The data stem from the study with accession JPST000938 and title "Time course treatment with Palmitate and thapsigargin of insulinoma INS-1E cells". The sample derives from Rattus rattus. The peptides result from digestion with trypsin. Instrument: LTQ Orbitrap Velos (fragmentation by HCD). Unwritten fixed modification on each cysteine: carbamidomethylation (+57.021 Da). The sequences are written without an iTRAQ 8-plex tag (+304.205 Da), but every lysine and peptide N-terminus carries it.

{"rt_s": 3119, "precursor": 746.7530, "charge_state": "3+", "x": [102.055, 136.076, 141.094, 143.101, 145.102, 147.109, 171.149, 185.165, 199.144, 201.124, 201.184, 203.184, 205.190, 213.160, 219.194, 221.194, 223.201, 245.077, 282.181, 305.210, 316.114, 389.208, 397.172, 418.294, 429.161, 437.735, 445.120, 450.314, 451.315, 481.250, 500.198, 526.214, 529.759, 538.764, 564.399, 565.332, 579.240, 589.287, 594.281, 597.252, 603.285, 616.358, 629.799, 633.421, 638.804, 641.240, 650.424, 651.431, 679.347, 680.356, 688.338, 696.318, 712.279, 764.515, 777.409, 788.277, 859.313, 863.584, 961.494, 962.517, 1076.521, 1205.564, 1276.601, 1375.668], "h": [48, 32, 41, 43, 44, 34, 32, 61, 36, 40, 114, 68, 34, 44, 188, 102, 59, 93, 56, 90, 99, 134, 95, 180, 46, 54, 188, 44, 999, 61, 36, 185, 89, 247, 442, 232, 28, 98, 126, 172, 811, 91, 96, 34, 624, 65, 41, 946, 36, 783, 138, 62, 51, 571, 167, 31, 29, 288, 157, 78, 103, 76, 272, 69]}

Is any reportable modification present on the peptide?
Yes: oxidation on M2.

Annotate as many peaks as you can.
451.315 is y1 | 564.399 is y2 | 651.431 is y3 | 764.515 is y4 | 863.584 is y5 | 418.294 is b1 | 565.332 is b2 | 680.356 is b3 | 777.409 is b4 | 961.494 is b6 | 1076.521 is b7 | 1205.564 is b8 | 1276.601 is b9 | 1375.668 is b10 | 633.421 is y3-H2O | 616.358 is b3-CH4SO | 171.149 is VV-CO internal | 185.165 is VL-CO internal | 199.144 is VV internal | 201.124 is LS internal | 213.160 is VL internal | 245.077 is DE internal | 316.114 is DEA internal | 397.172 is DPPS internal | 429.161 is PSDE internal | 500.198 is PSDEA internal | 526.214 is PPSDE internal | 597.252 is PPSDEA internal | 102.055 is imm E | 305.210 is cleaved tag

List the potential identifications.
LM(ox)DPPSDEAVVLSIK
How sure: very strong

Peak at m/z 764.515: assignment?
Ion: y4. m/z: 764.515. Corresponds to the last 4 residues (LSIK), charge 1+.

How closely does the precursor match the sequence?
The mass error is -3.0 ppm, as the calculated m/z is 746.7552.